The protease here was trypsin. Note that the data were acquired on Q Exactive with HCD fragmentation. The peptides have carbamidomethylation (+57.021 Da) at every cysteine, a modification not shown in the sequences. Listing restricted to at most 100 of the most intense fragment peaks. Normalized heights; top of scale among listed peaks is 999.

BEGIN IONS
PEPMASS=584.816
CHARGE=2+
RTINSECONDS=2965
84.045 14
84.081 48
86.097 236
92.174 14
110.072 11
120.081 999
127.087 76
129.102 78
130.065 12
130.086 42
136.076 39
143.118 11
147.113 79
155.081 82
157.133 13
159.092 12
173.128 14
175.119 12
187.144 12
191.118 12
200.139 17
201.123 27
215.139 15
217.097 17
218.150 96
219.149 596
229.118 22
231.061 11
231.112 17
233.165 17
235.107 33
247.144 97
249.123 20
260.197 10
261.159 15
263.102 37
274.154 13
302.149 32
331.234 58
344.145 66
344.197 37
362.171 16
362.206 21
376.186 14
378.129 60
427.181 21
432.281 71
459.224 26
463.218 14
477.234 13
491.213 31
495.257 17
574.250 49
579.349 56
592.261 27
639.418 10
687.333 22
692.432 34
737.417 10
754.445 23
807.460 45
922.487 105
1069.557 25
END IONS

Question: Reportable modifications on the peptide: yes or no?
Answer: No, nothing to report.

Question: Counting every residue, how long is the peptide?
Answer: Length: 10 residues.

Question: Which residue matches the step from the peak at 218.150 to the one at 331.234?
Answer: That is a gap of 113.084, so it matches leucine or isoleucine (L/I) (residue mass 113.084).

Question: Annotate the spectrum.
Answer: K-NH3 immonium = 84.08; L/I immonium = 86.10; F immonium = 120.08; y1-H2O = 129.10; y1-NH3 = 130.09; y1 = 147.11; int. TI-CO = 187.14; y2-H2O = 200.14; y2-NH3 = 201.12; int. TI = 215.14; y2 = 218.15; a2 = 219.15; int. DL = 229.12; int. DD = 231.06; int. FT-H2O = 231.11; int. LF-CO = 233.17; int. FD-CO = 235.11; b2 = 247.14; int. FT = 249.12; int. LF = 261.16; int. FD = 263.10; y3 = 331.23; int. DDL = 344.15; int. LFT-H2O = 344.20; b3 = 362.17; int. LFT = 362.21; int. DLF = 376.19; int. FDD = 378.13; y4 = 432.28; int. DLFT = 477.23; int. FDDL = 491.21; y5 = 579.35; y6 = 692.43; y7 = 807.46; y8 = 922.49; y9 = 1069.56

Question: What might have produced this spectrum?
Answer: VFDDLFTIAK
ID confidence: secure, 99%